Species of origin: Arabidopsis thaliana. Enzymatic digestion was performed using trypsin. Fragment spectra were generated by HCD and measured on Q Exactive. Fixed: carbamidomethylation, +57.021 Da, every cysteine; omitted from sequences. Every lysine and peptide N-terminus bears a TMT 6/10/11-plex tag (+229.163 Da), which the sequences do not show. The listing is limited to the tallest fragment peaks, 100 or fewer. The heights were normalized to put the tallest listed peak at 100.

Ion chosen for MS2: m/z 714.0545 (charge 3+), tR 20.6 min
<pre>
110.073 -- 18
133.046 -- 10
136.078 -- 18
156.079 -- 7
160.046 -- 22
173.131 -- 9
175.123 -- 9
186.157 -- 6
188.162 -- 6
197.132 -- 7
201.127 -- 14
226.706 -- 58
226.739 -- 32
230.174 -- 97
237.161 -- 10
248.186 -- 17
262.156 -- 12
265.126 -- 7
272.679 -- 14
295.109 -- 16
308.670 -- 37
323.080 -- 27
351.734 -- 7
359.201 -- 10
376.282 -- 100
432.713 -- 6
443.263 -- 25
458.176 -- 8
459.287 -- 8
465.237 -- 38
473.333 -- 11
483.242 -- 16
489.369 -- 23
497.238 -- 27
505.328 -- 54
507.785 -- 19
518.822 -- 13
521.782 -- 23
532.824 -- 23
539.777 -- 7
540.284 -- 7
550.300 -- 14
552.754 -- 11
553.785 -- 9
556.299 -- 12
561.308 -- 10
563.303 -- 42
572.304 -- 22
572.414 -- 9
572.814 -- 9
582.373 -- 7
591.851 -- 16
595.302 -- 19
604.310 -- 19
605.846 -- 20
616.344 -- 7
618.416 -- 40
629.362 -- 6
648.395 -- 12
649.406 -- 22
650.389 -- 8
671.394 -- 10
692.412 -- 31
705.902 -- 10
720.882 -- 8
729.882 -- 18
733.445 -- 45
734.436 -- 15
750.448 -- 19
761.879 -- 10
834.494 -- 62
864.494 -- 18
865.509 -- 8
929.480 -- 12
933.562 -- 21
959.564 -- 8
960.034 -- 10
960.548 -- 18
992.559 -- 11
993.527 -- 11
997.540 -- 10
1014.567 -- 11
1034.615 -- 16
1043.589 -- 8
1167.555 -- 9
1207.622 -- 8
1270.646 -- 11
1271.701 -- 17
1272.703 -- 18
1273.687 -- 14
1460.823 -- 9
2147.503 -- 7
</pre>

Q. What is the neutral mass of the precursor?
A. It comes to 2139.142 Da, via (m/z − 1.00728) × 3.

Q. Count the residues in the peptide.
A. 14 residues.

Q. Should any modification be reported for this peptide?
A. Yes. On the peptide: deamidation on N2 and oxidation on M5.

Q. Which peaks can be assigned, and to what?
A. y1 (376.282), whole tag (230.174), y5 (834.494), y2 (505.328), y4 (733.445), y3 (618.416), b3++ (308.670), b6++ (497.238), internal ELTV (443.263), y6 (933.562), b8-H2O++ (595.302), b8++ (604.310), y7 (1034.615), b6-CH4SO (929.480), b11++ (761.879), b4++ (359.201), b7++ (553.785), y11-CH4SO (1460.823), b8 (1207.622), b3 (616.344), b5++ (432.713)

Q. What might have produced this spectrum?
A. {"RN(+0.98)DTM(+15.99)ELTVTDIEK": "high, 95%"}

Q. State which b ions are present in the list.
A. b3, b4, b5, b6, b7, b8 and b11.